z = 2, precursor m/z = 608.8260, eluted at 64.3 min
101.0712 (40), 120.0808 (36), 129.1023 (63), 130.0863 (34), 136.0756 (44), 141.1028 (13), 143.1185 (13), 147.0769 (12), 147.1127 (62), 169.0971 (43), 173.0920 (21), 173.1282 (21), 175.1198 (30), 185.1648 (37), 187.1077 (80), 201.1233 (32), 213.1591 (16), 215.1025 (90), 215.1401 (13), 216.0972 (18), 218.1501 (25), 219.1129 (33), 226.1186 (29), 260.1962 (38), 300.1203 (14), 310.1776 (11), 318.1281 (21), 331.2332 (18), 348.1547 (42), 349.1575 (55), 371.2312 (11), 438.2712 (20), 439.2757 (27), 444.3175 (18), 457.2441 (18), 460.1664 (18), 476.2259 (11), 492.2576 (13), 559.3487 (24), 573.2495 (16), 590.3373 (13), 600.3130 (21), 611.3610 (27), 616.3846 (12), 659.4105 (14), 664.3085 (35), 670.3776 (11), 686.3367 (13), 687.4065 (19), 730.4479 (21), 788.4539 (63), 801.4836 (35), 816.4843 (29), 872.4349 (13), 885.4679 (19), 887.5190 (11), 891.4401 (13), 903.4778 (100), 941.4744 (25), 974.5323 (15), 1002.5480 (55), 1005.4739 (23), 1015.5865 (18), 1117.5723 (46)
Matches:
- VDVDTQDLLAK [99%]
Error: +2.3 ppm; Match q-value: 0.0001; From protein: DUF1778 domain-containing protein (VC_A0319, Q9K2J6); Position in protein: 12-22; Protein's organism: Vibrio cholerae; Observed mass: 1215.637 Da; Order taken from the database: none
Matched peaks:
101.0712 40 Q immonium
120.0808 36 n/a
129.1023 63 y(1)-18
130.0863 34 y(1)-17
136.0756 44 n/a
141.1028 13 n/a
143.1185 13 n/a
147.0769 12 n/a
147.1127 62 y(1)
169.0971 43 n/a
173.0920 21 n/a
173.1282 21 n/a
175.1198 30 n/a
185.1648 37 n/a
187.1077 80 a(2)
201.1233 32 y(2)-17
213.1591 16 n/a
215.1025 90 b(2)
215.1401 13 n/a
216.0972 18 n/a
218.1501 25 y(2)
219.1129 33 n/a
226.1186 29 n/a
260.1962 38 n/a
300.1203 14 n/a
310.1776 11 n/a
318.1281 21 n/a
331.2332 18 y(3)
348.1547 42 n/a
349.1575 55 n/a
371.2312 11 n/a
438.2712 20 n/a
439.2757 27 n/a
444.3175 18 y(4)
457.2441 18 n/a
460.1664 18 int(DTQD)
476.2259 11 n/a
492.2576 13 n/a
559.3487 24 y(5)
573.2495 16 n/a
590.3373 13 n/a
600.3130 21 p-17^2
611.3610 27 n/a
616.3846 12 n/a
659.4105 14 n/a
664.3085 35 n/a
670.3776 11 y(6)-17
686.3367 13 n/a
687.4065 19 y(6)
730.4479 21 n/a
788.4539 63 y(7)
801.4836 35 n/a
816.4843 29 n/a
872.4349 13 n/a
885.4679 19 y(8)-18
887.5190 11 n/a
891.4401 13 n/a
903.4778 100 y(8)
941.4744 25 n/a
974.5323 15 n/a
1002.5480 55 y(9)
1005.4739 23 n/a
1015.5865 18 n/a
1117.5723 46 y(10)

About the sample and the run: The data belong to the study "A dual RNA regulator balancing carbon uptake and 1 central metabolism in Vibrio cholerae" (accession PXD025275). The biological source of the sample is Vibrio cholerae O1 biovar El Tor str. N16961. Recorded for this sample: material: cell lysate immunoprecipitate; genotype: wild type with empty vector control; treatment: anti-FLAG pull-down; medium: LB; time: mid-log phase. Enzyme: trypsin. The fragmentation method was HCD, and the measurements were made on Q Exactive Plus.